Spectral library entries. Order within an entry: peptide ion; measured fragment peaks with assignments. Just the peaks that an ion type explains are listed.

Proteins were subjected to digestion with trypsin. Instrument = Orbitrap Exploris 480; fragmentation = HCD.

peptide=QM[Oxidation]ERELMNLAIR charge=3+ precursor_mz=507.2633
101.071[14] [a1]
102.055[27] [imm(E)]
104.053[36] [imm(M)]
175.119[33] [y1]
259.073[7] [b2-NH3]
271.174[5] [y2-NH3]
288.203[18] [y2]
337.135[10] [b5-NH3++]
359.241[57] [y3]
393.180[5] [b6-H2O++]
402.185[5] [b6++]
472.324[30] [y4]
501.259[100] [precursor-H2O+++]
515.723[6] [b8-H2O++]
516.212[6] [b8-NH3++]
544.215[8] [b4-NH3]
569.343[15] [y5-NH3]
586.369[62] [y5]
614.321[5] [y10-NH3++]
622.845[17] [y10++]
664.364[10] [y11-CH4SO++]
673.261[33] [b5-NH3]
690.290[5] [b5]
696.364[9] [y11++]
700.385[12] [y6-NH3]
717.415[18] [y6]
786.341[29] [b6-NH3]
803.370[8] [b6]
917.382[13] [b7-NH3]
1031.425[12] [b8-NH3]
Certainty: 0.99

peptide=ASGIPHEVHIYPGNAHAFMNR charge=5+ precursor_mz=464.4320
102.055[17] [imm(E)]
104.053[9] [imm(M)]
110.072[54] [imm(H)]
120.081[61] [imm(F)]
131.082[29] [a2]
136.076[46] [imm(Y)]
159.077[19] [b2]
175.119[18] [y1]
269.124[8] [int. PGN]
340.159[7] [int. PGNA]
364.161[8] [int. PHE]
372.178[8] [y10+++]
388.188[11] [y6++]
509.240[9] [y9++]
557.765[100] [y10++]
567.271[25] [y4]
585.955[7] [y15+++]
600.288[21] [int. PHEVH]
631.638[26] [y16+++]
638.308[39] [y5]
639.299[44] [y11++]
663.991[89] [y17+++]
713.372[12] [int. PHEVHI]
764.369[9] [y13++]
764.868[10] [y13++ M+1]
775.366[15] [y6]
876.434[10] [b17++]
878.425[9] [y15++]
1114.527[15] [y10]
Certainty: 0.99